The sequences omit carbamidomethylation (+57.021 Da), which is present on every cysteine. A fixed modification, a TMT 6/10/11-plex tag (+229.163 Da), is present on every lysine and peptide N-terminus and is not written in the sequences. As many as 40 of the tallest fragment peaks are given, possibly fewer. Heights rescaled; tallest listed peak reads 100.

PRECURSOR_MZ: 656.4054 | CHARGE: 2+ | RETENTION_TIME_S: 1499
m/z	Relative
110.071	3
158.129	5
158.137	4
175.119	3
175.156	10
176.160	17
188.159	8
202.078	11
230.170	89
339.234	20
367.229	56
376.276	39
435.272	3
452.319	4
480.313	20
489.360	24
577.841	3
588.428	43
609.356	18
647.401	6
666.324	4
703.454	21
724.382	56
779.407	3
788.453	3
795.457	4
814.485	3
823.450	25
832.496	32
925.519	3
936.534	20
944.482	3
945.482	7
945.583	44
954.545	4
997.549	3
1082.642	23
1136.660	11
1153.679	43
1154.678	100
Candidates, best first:
#1 HLEDVIK: 0.99
Mods: only the fixed ones
Calculated monoisotopic mass: 1310.7964 Da
Mass error: -0.1 ppm
Backbone bonds with an ion: 6 of 6
Protein match: YchF/TatD family DNA exonuclease (EU348_14450, A0A411DPN8)
Protein positions: 189-195
Order not shown by the fragments: none
Identified fragments: {"tag ion": 230.17, "b4+": 724.38, "b1+": 367.23, "y6+": 945.58, "y3+": 588.43, "y1+": 376.28, "y5+": 832.50, "b5+": 823.45, "y2+": 489.36, "y4+": 703.45, "a1+": 339.23, "b2+": 480.31, "b6+": 936.53, "b3+": 609.36, "p-H2O++": 647.40, "a2+": 452.32, "a5+": 795.46, "y5-H2O+": 814.49, "H immonium": 110.07}

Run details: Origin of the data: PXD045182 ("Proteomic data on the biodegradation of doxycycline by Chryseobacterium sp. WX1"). Material from Chryseobacterium sp. P567 was analysed. The sample: strain: WX1; material: cells; time: 24 h; medium: doxycycline degradation medium. Digest: trypsin. MS instrument: Orbitrap Exploris 480 | fragmentation: HCD.